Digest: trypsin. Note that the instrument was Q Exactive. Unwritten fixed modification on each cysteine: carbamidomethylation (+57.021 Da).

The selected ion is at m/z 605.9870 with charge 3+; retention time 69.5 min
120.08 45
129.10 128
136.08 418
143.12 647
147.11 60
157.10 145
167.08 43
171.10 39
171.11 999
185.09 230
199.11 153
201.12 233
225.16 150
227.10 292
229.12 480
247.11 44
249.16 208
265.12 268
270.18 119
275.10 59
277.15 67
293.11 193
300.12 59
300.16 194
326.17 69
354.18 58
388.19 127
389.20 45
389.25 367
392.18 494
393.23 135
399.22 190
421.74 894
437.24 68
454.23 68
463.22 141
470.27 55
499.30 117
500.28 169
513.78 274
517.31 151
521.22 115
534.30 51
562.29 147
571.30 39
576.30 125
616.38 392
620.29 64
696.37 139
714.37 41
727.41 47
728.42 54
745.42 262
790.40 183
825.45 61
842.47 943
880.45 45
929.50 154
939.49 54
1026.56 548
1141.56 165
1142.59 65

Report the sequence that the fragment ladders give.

Precursor neutral mass is 1814.939 Da (m/z 605.9870, charge state 3+).

Take water plus a proton (19.018) as the start and read the y series from the C-terminus:
y1 147.11: +128.09 = K
y 389.25: +242.14 = tentatively E + L/I, or K + N, order unknown
y 517.31: +128.06 = Q
y 616.38: +99.07 = V
y 745.42: +129.04 = E
y 842.47: +97.05 = P
y 929.50: +87.03 = S
y 1026.56: +97.06 = P
Delta mass, final y ion to intact peptide (MH+): 789.39 = a gap (residues unknown)

b series, N-terminal residue first, counted from a proton (1.007):
b2 171.11: +170.10 = tentatively A + V, or G + L/I, order unknown
b3 270.18: +99.07 = V
b4 399.22: +129.04 = E
b5 562.29: +163.07 = Y
b7 790.40: +228.11 = tentatively D + L/I, or E + V, or M + P, order unknown

What the steps support is [170.10]VEY[228.11]PSPEVQ[242.14]K; they leave the rest open.

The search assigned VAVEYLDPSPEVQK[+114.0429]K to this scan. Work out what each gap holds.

- VA: calculated 170.106, observed 170.10
- LD: calculated 228.111, observed 228.11
- K[+114.0429]: calculated 242.138, observed 242.14
Peptide mass: 1814.941 Da (calculated).

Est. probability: 0.99
Explained peaks: 147.11: y1; 389.25: y2; 517.31: y3; 616.38: y4; 745.42: y5; 842.47: y6; 421.74: y6(2+); 929.50: y7; 1026.56: y8; 513.78: y8(2+); 1141.56: y9; 571.30: y9(2+); 171.11: b2; 270.18: b3; 399.22: b4; 562.29: b5; 790.40: b7; 129.10: y1-H2O; 499.30: y3-H2O; 500.28: y3-NH3; 727.41: y5-H2O; 825.45: y6-NH3; 143.12: a2; 534.30: a5; 157.10: int PS-CO; 167.08: int PS-H2O; 185.09: int PS; 199.11: int PE-CO; 201.12: int VE-CO; 227.10: int PE; 229.12: int VE; 249.16: int YL-CO; 265.12: int EY-CO; 275.10: int EY-H2O; 277.15: int YL; 293.11: int EY; 300.16: int AVE; 326.17: int LDP; 392.18: int VEY; 454.23: int PEVQ; 463.22: int AVEY; 470.27: int VQK[+114.0429]; 521.22: int EYLD; 696.37: int PEVQK[+114.0429]; 136.08: immonium Y